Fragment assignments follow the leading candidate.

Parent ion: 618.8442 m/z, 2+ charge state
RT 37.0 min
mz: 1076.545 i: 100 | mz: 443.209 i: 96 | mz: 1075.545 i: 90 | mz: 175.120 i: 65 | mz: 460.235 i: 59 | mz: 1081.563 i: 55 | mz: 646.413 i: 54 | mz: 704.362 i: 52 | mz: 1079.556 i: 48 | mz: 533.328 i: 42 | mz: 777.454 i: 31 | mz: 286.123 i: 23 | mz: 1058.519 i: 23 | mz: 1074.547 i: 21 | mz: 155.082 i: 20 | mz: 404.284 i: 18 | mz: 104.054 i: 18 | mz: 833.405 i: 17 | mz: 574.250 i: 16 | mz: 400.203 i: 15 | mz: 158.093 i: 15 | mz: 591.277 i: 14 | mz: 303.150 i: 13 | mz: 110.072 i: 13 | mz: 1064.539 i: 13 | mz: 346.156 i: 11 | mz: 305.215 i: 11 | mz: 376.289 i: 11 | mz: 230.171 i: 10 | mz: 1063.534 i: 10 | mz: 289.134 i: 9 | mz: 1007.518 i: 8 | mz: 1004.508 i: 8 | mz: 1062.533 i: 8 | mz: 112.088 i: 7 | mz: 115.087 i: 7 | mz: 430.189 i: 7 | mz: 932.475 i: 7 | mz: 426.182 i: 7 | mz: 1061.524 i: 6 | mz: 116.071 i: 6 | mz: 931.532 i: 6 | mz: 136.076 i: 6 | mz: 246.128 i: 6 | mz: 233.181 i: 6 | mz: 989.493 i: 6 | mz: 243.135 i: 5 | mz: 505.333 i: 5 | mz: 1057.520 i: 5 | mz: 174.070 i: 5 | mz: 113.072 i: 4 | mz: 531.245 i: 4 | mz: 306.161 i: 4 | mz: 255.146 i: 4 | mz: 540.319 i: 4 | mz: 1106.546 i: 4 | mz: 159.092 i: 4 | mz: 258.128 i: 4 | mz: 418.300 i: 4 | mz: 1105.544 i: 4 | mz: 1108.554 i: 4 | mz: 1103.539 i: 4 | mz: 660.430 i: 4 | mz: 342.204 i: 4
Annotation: {"175.120": "y1 +R", "306.161": "y2 +M", "460.235": "y4 +PG", "591.277": "y5 +M", "704.362": "y6 +L", "833.405": "y7 +E", "404.284": "b1 +[+304.2071]-V", "533.328": "b2 +E", "646.413": "b3 +L", "777.454": "b4 +M", "931.532": "b6 +PG", "158.093": "y1-NH3", "289.134": "y2-NH3", "346.156": "y3-NH3", "443.209": "y4-NH3", "574.250": "y5-NH3", "376.289": "a1", "505.333": "a2", "155.082": "internal PG", "243.135": "internal EL", "286.123": "internal MPG", "104.054": "Imm-M", "112.088": "Imm-R-NH3", "305.215": "intact tag"}
Suggested sequence: [+304.2071]-VELMPGMR (confidence 99%)
Mods: a TMTpro tag on the N-terminus | Elemental formula: C47[13C]7H94N12[15N]2O14S2 | Precursor mass error: +3.8 ppm | Matched intensity: 52% | Organism: Mus musculus | Observed mass: 1235.674 Da | Stretches of unproven order: P5-G6

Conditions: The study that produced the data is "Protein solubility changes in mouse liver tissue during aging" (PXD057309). Material from Mus musculus was analysed. Conditions of this sample: run type: fraction series; material: liver; fraction: 48. Enzymatic digestion was performed using trypsin. Spectra from Orbitrap Exploris 480, fragmentation method HCD.